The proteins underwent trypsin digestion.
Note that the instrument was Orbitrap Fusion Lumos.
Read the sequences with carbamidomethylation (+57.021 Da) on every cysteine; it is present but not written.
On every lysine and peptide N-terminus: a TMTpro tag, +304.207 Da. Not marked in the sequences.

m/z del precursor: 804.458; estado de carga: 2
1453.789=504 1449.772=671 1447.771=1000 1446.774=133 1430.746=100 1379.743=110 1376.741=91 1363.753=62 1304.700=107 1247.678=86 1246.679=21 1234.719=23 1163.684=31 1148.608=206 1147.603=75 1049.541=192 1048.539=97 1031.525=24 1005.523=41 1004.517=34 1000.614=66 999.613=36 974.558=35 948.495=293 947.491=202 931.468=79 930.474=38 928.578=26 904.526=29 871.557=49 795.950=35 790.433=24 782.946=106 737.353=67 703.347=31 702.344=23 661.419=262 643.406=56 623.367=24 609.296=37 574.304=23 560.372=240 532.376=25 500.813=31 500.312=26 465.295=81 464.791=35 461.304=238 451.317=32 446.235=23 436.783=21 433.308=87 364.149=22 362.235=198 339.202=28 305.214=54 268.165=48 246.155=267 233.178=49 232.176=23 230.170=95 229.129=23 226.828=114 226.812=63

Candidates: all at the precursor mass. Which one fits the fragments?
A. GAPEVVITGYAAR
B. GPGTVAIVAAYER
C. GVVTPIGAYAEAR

Candidate C, GVVTPIGAYAEAR.

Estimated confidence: very strong
Marked peaks:
246.16 → y2
661.42 → b4
560.37 → b3
461.30 → b2
947.49 → y9
362.24 → b1
1048.54 → y10
433.31 → a2
1147.60 → y11
737.35 → y7
643.41 → b4-H2O
305.21 → whole tag
871.56 → b6
268.17 → int(PIG)
930.47 → y9-NH3
609.30 → y5
999.61 → b8
795.95 → p-NH3++
339.20 → int(PIGA)
928.58 → b7
532.38 → a3
574.30 → y11++
446.24 → y4
229.13 → y2-NH3
364.15 → int(YAE)
1246.68 → y12